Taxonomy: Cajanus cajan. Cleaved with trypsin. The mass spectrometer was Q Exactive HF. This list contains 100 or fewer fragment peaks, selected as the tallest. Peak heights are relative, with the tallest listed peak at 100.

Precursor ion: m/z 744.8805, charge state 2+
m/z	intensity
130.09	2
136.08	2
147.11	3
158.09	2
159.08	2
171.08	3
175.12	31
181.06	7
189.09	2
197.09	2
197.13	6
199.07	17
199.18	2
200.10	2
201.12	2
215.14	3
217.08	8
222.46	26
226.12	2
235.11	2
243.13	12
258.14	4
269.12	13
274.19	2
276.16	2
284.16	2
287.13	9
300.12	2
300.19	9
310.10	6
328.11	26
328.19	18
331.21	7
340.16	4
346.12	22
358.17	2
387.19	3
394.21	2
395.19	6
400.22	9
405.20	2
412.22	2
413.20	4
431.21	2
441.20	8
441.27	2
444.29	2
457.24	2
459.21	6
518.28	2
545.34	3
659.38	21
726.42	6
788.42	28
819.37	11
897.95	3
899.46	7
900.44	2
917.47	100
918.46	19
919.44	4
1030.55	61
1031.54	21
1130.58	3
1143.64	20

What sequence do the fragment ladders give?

Charge 2+ and m/z 744.8805 put the neutral mass of the precursor at 1487.746 Da.

The y ions, taken from the C-terminus, build up from water plus a proton (19.018):
y1 175.12: +156.10 = R
y2 274.19: +99.07 = V
y3 331.21: +57.02 = G
y4 444.29: +113.08 = L/I
y5 545.34: +101.05 = T
y6 659.38: +114.04 = N
y7 788.42: +129.04 = E
y8 917.47: +129.05 = E
y9 1030.55: +113.08 = L/I
y10 1143.64: +113.09 = L/I
MH+ exceeds the last y ion by 345.11, corresponding to a gap, left open

Here is the b series, read from the N-terminus and starting from a proton (1.007):
b2 217.08: +216.07 = a gap, perhaps D + T, or E + S
b3 346.12: +129.04 = E
b4 459.21: +113.09 = L/I

So far the sequence reads [216.07 Da]ELLEENTLGVR, with masses in place of the unread parts. I and L are not distinguished.

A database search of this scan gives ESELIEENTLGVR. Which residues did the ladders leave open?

216.07 = ES (calculated 216.075)
The peptide's calculated mass is 1487.747 Da.

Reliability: confident
Peak assignments:
| m/z | ion |
|---|---|
| 175.12 | y1 |
| 274.19 | y2 |
| 331.21 | y3 |
| 444.29 | y4 |
| 545.34 | y5 |
| 659.38 | y6 |
| 788.42 | y7 |
| 917.47 | y8 |
| 1030.55 | y9 |
| 1143.64 | y10 |
| 217.08 | b2 |
| 346.12 | b3 |
| 459.21 | b4 |
| 158.09 | y1-NH3 |
| 899.46 | y8-H2O |
| 900.44 | y8-NH3 |
| 199.07 | b2-H2O |
| 328.11 | b3-H2O |
| 441.20 | b4-H2O |
| 189.09 | a2 |
| 431.21 | a4 |
| 197.13 | int TL-H2O |
| 215.14 | int TL |
| 243.13 | int EL |